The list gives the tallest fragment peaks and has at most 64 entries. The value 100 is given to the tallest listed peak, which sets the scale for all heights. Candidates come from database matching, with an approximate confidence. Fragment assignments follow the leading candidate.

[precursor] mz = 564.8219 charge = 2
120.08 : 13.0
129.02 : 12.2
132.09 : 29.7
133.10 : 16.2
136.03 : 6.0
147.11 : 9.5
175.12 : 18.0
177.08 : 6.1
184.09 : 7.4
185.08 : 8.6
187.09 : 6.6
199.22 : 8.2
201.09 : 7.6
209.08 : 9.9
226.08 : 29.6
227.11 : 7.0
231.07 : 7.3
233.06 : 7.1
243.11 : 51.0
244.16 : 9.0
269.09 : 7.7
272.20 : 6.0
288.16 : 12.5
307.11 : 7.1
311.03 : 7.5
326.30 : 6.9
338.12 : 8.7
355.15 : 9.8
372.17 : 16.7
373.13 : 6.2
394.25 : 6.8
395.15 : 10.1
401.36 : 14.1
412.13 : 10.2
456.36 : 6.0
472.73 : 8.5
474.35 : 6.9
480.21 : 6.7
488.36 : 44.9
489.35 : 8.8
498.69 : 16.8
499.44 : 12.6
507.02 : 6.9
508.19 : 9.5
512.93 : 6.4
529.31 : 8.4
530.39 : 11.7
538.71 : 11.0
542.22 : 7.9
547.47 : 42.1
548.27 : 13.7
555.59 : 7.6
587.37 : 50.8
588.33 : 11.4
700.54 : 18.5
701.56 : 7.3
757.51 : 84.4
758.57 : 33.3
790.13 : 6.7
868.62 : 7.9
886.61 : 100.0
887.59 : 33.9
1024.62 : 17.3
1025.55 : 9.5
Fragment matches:
mz,ion
175.12,y1 +R
288.16,y2 +I
401.36,y3 +L
488.36,y4 +S
587.37,y5 +V
700.54,y6 +L
757.51,y7 +G
886.61,y8 +E
243.11,b2 +NQ
372.17,b3 +E
542.22,b5 +GL
868.62,y8-H2O
226.08,b2-NH3
355.15,b3-NH3
412.13,b4-NH3
489.35,y4 isotope
588.33,y5 isotope
701.56,y6 isotope
758.57,y7 isotope
887.59,y8 isotope
Leading candidate: NQEGLVSLIR (prob. 99%)
Formula: C48H85N15O16; Theoretical neutral mass: 1127.6299 Da; Precursor mass error: -0.6 ppm; Bond coverage: 8 of 9; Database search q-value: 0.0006; Protein's organism: Ruminiclostridium cellulolyticum; Precursor neutral mass: 1127.629 Da

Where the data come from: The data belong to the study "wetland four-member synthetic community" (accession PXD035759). A four-species synthetic wetland community (cellulolytic fermenter, sulfate reducer, hydrogenotrophic and acetoclastic methanogens) was grown on cellulose for 7 days, with or without daily sulfate addition, to study cross-feeding and the response to sulfate intrusion. Cell pellets lysed in SDS/DTT buffer at 60 °C, TCA/acetone precipitation, filter-aided sample preparation with Trypsin/LysC digestion; 2D-LC-MS/MS, label-free, on an Orbitrap instrument. Conditions of this sample: organism: Ruminiclostridium cellulolyticum + Desulfovibrio vulgaris + Methanospirillum hungatei + Methanosaeta concilii; strain: H10 + Hildenborough + JF-1 + GP6; material: cells (quad-culture cell pellet); medium: modified VM medium with 10 g/L cellulose. Proteins were subjected to digestion with trypsin. The instrument was LTQ Orbitrap Elite, and the fragmentation method was HCD. Fragment m/z values are accurate only to about 0.5.